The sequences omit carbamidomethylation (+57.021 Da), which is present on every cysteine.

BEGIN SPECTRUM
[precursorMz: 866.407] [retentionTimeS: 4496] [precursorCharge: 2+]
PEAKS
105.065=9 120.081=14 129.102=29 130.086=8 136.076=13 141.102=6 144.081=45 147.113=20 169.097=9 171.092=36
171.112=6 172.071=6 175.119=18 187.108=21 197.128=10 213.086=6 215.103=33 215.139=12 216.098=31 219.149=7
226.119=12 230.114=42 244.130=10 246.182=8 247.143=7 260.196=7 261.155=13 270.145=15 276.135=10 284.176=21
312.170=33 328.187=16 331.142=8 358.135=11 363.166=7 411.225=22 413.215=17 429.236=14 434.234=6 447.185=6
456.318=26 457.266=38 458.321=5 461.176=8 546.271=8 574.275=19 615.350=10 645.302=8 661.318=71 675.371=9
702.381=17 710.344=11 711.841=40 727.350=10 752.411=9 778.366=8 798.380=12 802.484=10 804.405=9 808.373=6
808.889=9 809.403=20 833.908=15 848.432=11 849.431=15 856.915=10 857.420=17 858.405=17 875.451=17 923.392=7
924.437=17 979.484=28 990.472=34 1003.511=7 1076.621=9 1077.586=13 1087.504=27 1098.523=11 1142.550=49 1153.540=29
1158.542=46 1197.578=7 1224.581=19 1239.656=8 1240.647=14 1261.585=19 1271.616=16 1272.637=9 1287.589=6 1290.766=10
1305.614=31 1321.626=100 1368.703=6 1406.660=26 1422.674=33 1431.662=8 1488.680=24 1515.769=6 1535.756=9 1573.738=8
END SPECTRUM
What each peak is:
175.119 → y1
434.234 → y4
710.344 → y6
809.403 → y7
924.437 → y8
1087.504 → y9
1158.542 → y10
1271.616 → y11
1431.662 → y12
1488.680 → y13
808.889 → y14++
244.130 → b2
461.176 → b4
574.275 → b5
645.302 → b6
808.373 → b7
923.392 → b8
226.119 → b2-H2O
546.271 → a5
120.081 → F immonium
136.076 → Y immonium
ID: DKGCIAYDVFESATR
ID confidence: 99%
Formula: C74H114N20O26S
Calculated monoisotopic mass: 1730.7934 Da
Bonds covered: 11 of 14
Observed mass: 1730.799 Da
Stretches of unproven order: F10-E11, S12-T14

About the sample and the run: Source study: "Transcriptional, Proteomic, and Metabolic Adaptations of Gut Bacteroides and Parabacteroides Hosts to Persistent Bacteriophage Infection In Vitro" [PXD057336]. Proteolytic enzyme: trypsin. Acquired on Orbitrap Exploris 480 with HCD.